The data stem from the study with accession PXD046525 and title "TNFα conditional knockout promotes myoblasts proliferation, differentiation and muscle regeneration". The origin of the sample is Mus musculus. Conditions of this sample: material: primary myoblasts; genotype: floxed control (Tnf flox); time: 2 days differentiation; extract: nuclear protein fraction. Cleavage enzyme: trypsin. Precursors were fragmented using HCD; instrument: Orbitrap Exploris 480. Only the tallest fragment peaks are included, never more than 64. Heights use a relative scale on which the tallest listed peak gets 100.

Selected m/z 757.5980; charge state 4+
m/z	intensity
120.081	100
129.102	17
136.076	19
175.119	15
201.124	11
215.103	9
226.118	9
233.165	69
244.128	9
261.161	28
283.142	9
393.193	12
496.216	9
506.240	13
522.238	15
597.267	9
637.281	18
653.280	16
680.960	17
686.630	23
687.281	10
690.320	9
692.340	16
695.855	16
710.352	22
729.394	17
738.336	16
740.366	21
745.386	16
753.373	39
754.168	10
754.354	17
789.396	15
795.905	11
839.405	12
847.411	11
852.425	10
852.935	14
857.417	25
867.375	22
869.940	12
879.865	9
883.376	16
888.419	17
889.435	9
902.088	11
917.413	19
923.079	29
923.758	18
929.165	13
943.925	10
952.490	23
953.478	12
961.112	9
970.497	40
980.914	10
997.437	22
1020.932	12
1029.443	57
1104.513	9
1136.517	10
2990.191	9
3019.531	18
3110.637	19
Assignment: FLSN(deam)GHVTIPGQQDKDM(ox)FQETMEAMR
Assignment confidence: medium
Not ruled out: FLSN(deam)GHVTIP(ox)GQQDKDMFQETMEAMR (very low)
The doubt is over which residue is modified.
Labelled peaks, assuming the first: 120.081 imm(F), 175.119 y1, 201.124 int LS, 233.165 a2, 244.128 int DK, 261.161 b2, 283.142 int PGQ, 506.240 y4, 637.281 y5, 686.630 y17^3, 738.336 y6, 839.405 b8-H2O, 857.417 b8, 867.375 y7, 879.865 y14-NH3^2, 923.079 y24^3, 952.490 b9-H2O, 953.478 b9-NH3, 970.497 b9, 980.914 y16^2, 997.437 y17-CH4SO^2, 1020.932 y17-NH3^2, 1029.443 y17^2, 1104.513 y19-CH4SO^2, 1136.517 y19^2